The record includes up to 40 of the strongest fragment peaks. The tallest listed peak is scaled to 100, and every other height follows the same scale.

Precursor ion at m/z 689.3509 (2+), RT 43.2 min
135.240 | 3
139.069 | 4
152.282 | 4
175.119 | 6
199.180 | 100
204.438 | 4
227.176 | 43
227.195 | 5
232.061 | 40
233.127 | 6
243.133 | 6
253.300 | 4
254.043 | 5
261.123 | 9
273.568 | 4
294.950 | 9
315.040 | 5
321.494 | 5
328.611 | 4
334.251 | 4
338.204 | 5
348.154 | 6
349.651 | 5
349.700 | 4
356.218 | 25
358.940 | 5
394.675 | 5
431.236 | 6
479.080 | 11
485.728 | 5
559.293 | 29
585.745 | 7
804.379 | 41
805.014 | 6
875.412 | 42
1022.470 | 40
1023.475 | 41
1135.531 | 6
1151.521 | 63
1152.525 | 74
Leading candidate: IIEFANMQQQR [secure]
PTMs: none; Chemical formula: C59H96N18O18S; Calculated mass: 1376.6871 Da; Error: +0.1 ppm; Cleavages seen: 7 of 10; Source protein: Meiosis-specific nuclear structural protein 1 (MNS1, Q8NEH6); Location: 270-280; Taxon: Homo sapiens; Precursor neutral mass: 1376.687 Da; Stretches of unproven order: N6-M7
Peaks accounted for: y1+ = 175.119, a2+ = 199.180, b2+ = 227.176, IE internal = 243.133, b3-H2O+ = 338.204, EFA internal = 348.154, b3+ = 356.218, y3+ = 431.236, y4+ = 559.293, y6+ = 804.379, y7+ = 875.412, y8+ = 1022.470, y8+ iso1 = 1023.475, y9+ = 1151.521, y9+ iso1 = 1152.525

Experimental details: In terms of species, the sample is from Homo sapiens. Peptides were produced with trypsin as the protease. Frag. method: HCD.